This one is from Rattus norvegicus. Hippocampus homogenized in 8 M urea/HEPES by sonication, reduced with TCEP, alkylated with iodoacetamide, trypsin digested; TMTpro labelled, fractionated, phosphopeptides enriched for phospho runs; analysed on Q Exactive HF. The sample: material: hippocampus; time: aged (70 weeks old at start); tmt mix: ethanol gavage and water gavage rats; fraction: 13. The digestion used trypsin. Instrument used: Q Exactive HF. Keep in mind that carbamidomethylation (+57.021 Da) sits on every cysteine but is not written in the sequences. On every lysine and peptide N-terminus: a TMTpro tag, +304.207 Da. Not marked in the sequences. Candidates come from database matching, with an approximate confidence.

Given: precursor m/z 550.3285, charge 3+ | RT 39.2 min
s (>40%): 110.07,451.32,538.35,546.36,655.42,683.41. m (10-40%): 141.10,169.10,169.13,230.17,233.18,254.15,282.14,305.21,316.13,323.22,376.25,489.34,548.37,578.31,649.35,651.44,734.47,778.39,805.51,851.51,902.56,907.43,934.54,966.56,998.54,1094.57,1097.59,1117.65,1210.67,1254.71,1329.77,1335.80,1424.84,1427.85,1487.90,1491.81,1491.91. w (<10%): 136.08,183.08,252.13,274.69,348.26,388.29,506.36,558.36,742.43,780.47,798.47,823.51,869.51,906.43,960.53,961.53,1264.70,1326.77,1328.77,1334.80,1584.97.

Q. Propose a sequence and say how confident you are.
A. ALGHPAM(+15.99)LSK
Confidence: confident, 99%

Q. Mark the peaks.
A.
683.41 → b4
110.07 → immonium H
546.36 → b3
655.42 → a4
538.35 → y2
451.32 → y1
651.44 → y3
902.56 → y6-CH4SO
734.47 → y4-CH4SO
851.51 → b6
305.21 → whole tag
805.51 → y5-CH4SO
316.13 → int(PAM(+15.99))
376.25 → b1
489.34 → b2
169.10 → int(PA)
141.10 → int(PA-CO)
966.56 → y6
934.54 → b7-CH4SO
998.54 → b7
780.47 → b5
798.47 → y4
823.51 → a6
348.26 → a1
869.51 → y5

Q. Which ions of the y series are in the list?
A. y1, y2, y3, y4, y5 and y6.

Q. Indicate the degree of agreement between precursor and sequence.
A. The calculated value is m/z 550.3282, and the resulting error is +0.6 ppm.